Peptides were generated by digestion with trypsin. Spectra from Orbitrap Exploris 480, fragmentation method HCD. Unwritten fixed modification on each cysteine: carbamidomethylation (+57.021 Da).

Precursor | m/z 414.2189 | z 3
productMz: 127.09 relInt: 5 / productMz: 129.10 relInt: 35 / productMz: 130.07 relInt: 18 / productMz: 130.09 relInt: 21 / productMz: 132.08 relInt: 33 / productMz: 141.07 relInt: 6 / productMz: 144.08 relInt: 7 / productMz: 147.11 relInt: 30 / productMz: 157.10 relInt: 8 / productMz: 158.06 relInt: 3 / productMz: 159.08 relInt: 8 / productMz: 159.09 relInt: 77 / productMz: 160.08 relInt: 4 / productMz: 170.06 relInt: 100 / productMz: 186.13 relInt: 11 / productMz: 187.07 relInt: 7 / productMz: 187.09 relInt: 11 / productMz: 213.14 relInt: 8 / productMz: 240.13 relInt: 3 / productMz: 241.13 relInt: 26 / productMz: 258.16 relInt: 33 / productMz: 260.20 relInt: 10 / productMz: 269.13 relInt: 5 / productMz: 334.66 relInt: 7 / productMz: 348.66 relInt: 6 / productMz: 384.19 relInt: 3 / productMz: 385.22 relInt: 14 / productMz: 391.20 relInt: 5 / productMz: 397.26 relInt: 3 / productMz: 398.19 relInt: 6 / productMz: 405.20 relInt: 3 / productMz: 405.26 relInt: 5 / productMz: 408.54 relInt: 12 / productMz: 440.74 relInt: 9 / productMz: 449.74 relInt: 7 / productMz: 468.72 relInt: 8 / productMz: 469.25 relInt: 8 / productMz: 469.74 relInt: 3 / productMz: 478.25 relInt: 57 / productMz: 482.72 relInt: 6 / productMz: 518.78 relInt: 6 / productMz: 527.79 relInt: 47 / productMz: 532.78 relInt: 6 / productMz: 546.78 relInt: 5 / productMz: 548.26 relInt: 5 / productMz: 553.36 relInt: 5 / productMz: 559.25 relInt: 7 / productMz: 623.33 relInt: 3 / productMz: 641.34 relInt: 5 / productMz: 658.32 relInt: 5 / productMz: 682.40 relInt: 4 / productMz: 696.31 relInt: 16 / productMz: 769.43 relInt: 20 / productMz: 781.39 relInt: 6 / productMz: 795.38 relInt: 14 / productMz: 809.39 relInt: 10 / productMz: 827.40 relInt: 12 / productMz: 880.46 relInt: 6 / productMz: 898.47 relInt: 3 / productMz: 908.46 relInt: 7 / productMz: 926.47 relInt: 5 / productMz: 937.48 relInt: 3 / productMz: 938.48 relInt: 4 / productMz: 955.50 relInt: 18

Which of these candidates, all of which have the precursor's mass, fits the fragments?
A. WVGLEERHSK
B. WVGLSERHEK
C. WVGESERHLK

C, that is, WVGESERHLK. b and y ions matched in the spectrum: 6 for A, 6 for B and 13 for C.

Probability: 99%
Marked peaks: y1 +K at 147.11; y2 +L at 260.20; y3 +H at 397.26; y4 +R at 553.36; y5 +E at 682.40; y6 +S at 769.43; y6 2+ at 385.22; y7 +E at 898.47; y7 2+ at 449.74; y8 +G at 955.50; y8 2+ at 478.25; y9 2+ +V at 527.79; b5 at 559.25; y1-H2O at 129.10; y1-NH3 at 130.09; y7-H2O at 880.46; y7-H2O 2+ at 440.74; y8-H2O at 937.48; y8-NH3 at 938.48; y8-H2O 2+ at 469.25; y9-H2O 2+ at 518.78; b8-NH3 2+ at 482.72; a2 at 258.16; precursor-NH3 3+ at 408.54; int VG at 157.10; int GE-CO at 159.08; int GE at 187.07; imm. W at 159.09